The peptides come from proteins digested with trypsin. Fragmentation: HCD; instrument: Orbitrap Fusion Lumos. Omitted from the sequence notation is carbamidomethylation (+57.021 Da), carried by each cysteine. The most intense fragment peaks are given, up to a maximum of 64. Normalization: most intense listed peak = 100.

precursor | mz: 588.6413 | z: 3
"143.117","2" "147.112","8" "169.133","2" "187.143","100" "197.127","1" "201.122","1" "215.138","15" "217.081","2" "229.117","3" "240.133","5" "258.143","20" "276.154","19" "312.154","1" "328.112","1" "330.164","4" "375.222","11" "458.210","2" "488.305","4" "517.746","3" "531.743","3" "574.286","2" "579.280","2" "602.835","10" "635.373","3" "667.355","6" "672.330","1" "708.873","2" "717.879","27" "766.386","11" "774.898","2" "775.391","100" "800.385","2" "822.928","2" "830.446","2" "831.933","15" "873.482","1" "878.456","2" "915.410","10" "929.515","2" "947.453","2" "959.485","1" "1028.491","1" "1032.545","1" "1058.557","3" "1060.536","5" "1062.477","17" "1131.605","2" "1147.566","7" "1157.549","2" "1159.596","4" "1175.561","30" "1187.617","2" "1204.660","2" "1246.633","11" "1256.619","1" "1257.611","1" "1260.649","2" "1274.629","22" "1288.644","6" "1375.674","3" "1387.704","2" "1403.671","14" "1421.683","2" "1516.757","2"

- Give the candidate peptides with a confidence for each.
    TLDTQ(+0.98)GLRNEFLVEK (0.99)

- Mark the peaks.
  147.112 is y1 | 187.143 is a2 | 197.127 is b2-H2O | 201.122 is internal LD-CO | 215.138 is b2 | 217.081 is internal DT | 229.117 is internal LD | 258.143 is y2-H2O | 276.154 is y2 | 312.154 is b3-H2O | 330.164 is b3 | 375.222 is y3 | 488.305 is y4 | 602.835 is y10++ | 635.373 is y5 | 667.355 is y11++ | 708.873 is y12-H2O++ | 717.879 is y12++ | 766.386 is y13-H2O++ | 775.391 is y13++ | 822.928 is y14-H2O++ | 831.933 is y14++ | 878.456 is y7 | 1204.660 is y10